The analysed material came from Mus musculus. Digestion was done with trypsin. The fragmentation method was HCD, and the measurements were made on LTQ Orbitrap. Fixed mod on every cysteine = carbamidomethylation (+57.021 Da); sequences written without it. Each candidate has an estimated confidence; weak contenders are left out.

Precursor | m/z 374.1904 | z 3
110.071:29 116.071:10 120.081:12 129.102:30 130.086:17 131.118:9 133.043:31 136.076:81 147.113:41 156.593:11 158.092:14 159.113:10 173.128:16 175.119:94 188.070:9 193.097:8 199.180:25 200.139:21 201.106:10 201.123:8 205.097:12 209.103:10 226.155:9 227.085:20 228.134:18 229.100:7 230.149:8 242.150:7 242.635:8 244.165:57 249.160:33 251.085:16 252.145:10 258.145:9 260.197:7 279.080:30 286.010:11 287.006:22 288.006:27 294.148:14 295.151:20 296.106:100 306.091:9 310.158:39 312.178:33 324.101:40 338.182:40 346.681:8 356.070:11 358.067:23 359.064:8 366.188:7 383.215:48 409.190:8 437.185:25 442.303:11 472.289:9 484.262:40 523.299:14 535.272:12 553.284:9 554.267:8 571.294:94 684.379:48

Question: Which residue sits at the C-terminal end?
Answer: R = arginine.

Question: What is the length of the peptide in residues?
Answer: The peptide is 9 residues long.

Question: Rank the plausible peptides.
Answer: CYILSTAHR, near certain

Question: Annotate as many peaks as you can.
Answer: imm. H (110.07); a1 (133.04); imm. Y (136.08); y2++ (156.59); y1-NH3 (158.09); LS-CO internal (173.13); y1 (175.12); LS internal (201.12); AH internal (209.10); y4++ (242.64); y2-NH3 (295.15); a2 (296.11); b2-H2O (306.09); y2 (312.18); b2 (324.10); y3-NH3 (366.19); y3 (383.22); a3 (409.19); b3 (437.19); y4 (484.26); y5-H2O (553.28); y5-NH3 (554.27); y5 (571.29); y6 (684.38)

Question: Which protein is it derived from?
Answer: Protein RRP5 homolog (Pdcd11, Q6NS46), residues 1294 to 1302.

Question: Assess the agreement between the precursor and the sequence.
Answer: Calc. m/z 374.1904, error -0.1 ppm.